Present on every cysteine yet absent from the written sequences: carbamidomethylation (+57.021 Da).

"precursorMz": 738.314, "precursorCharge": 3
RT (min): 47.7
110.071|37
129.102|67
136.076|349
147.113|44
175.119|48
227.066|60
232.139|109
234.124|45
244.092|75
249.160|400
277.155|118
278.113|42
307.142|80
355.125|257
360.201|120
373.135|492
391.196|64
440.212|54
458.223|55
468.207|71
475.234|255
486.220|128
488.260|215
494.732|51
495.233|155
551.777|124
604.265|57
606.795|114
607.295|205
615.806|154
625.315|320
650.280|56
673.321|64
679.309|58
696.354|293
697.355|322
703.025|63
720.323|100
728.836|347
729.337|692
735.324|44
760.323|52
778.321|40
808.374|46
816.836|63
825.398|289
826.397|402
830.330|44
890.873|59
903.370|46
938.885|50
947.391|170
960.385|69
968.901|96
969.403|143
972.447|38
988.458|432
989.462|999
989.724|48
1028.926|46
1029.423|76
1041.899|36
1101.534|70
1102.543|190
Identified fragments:
- 147.113: y1
- 307.142: y2
- 475.234: y4
- 604.265: y5
- 735.324: y6
- 968.901: y15 2+
- 277.155: b2
- 391.196: b3
- 129.102: y1-H2O
- 903.370: y14-NH3 2+
- 960.385: y15-NH3 2+
- 1041.899: y16-NH3 2+
- 249.160: a2
- 110.071: immonium H
- 136.076: immonium Y
- 969.403: y15 2+ 13C
Hits:
- LYNFNWDHCGK[Carbamyl]MEPACK - 30%
- something else - 70%
Precursor neutral mass: 2211.920 Da

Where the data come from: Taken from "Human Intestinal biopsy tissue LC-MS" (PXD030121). Organism: Homo sapiens. Sample conditions: material: colon biopsy tissue; clinical group: severe ulcerative colitis; treatment: none (no infliximab history). Proteins were subjected to digestion with trypsin. Recorded with HCD fragmentation (instrument: Orbitrap Exploris 480).